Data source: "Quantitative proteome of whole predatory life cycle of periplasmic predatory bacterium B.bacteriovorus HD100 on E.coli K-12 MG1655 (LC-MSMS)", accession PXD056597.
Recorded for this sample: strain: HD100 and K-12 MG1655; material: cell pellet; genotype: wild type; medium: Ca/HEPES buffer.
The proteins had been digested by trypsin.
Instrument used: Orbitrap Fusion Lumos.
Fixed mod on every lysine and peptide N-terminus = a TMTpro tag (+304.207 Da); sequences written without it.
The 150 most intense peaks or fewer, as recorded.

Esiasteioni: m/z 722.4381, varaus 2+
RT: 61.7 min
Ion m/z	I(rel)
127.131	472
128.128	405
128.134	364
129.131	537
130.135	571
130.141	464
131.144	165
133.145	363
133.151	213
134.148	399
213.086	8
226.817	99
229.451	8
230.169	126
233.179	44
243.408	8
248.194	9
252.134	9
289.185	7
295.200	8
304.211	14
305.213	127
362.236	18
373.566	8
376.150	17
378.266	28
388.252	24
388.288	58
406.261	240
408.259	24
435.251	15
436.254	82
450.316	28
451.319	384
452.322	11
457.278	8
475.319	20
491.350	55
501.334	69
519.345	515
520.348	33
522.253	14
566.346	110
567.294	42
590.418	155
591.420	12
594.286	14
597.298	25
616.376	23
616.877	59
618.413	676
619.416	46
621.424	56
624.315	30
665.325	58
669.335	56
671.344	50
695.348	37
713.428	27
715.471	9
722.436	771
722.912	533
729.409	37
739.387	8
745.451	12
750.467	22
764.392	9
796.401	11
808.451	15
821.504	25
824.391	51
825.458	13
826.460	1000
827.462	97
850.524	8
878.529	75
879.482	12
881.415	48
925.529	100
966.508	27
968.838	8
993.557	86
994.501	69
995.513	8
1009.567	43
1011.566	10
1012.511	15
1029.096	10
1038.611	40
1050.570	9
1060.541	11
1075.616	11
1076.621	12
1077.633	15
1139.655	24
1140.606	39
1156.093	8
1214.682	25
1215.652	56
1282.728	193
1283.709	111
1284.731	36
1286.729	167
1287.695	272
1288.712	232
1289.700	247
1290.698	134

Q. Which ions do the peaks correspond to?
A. 127.131 (reporter), 128.128 (reporter), 128.134 (reporter), 129.131 (reporter), 130.135 (reporter), 130.141 (reporter), 131.144 (reporter), 133.145 (reporter), 133.151 (reporter), 134.148 (reporter), 305.213 (whole tag), 376.150 (internal-PYD), 378.266 (a1), 406.261 (b1), 451.319 (y1), 452.322 (y1 isotope), 491.350 (a2), 501.334 (b2-H2O), 519.345 (b2), 520.348 (b2 isotope), 566.346 (y2), 590.418 (a3), 591.420 (a3 isotope), 618.413 (b3), 619.416 (b3 isotope), 713.428 (prec-H2O^2+), 715.471 (b4), 722.436 (prec^2+), 729.409 (y3), 808.451 (y4-H2O), 826.460 (y4), 827.462 (y4 isotope), 878.529 (b5), 925.529 (y5), 993.557 (b6), 1038.611 (y6)

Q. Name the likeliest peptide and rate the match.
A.
  TLVPYDK: very high, 99%
Probably mixed in: MMGAEGLK, 2+, precursor 722.91. Ions: 567.294 (b2), 621.424 (y3), 624.315 (b3), 695.348 (b4), 750.467 (y4), 821.504 (y5), 824.391 (b5), 881.415 (b6), 994.501 (b7), 1009.567 (y7)